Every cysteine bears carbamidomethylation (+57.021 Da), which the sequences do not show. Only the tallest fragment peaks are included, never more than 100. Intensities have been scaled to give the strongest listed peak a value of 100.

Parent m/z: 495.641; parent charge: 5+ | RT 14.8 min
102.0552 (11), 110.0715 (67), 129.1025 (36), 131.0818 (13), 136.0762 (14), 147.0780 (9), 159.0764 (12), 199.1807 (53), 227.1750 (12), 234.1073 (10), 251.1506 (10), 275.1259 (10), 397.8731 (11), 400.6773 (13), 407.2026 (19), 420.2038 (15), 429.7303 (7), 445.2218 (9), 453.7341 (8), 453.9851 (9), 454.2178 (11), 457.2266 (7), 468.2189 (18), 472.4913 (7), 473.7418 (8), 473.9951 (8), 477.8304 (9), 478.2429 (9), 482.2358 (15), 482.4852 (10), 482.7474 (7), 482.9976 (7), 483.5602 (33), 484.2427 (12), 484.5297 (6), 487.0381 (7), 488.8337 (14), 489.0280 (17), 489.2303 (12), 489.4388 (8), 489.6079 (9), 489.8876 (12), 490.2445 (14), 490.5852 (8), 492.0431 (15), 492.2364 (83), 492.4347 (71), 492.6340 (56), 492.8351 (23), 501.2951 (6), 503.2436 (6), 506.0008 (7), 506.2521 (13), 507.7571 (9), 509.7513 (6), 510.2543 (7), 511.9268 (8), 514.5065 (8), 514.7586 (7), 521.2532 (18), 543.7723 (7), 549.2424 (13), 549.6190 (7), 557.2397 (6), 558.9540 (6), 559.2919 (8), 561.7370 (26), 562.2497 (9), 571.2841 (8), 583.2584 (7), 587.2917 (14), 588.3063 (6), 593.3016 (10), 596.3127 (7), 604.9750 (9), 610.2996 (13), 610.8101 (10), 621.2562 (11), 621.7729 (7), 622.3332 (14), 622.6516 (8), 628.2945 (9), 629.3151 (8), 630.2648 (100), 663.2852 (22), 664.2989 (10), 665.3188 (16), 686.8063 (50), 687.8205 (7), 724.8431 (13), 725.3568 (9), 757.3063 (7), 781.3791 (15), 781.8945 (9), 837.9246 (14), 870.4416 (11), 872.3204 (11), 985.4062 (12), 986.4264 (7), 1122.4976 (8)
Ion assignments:
- 420.20: y3 +NMR
- 549.24: y4 +E
- 275.13: y4++
- 663.29: y5 +N
- 400.68: y6++ +H
- 457.23: y7++ +I
- 571.28: y9++ +DI
- 628.29: y10++ +N
- 593.30: y14+++
- 583.26: b5
- 610.30: b10++
- 407.20: b10+++
- 445.22: b11+++ +N
- 724.84: b12++ +D
- 483.56: b12+++
- 781.38: b13++ +I
- 521.25: b13+++
- 837.92: b14++ +I
- 558.95: b14+++
- 687.82: y11-H2O++
- 482.24: b8-H2O++
- 492.04: parent-H2O^5
- 492.24: parent-NH3^5
- 102.06: immonium E
- 110.07: immonium H
- 492.43: parent-NH3^5 isotope
- 492.63: parent-NH3^5 2nd isotope
- 492.84: parent-NH3^5 3rd isotope
- 559.29: b14+++ isotope
Peptide: [Gln->pyro-Glu]-QARDENKRTHNDIIHNENMR
Probability: 99%
Modifications: cyclisation to pyroglutamate on the N-terminus
Explained intensity: 41%
Organism: Homo sapiens
Order not fixed by the main ion series: Q1-E5, K7-H10, N18-R20

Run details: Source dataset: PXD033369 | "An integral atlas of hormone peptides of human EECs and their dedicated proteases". The sample was sourced from Homo sapiens. Conditions of this sample: genotype: wild type. The peptides were not produced by a protease digestion step. The spectra were recorded on Orbitrap Exploris 480.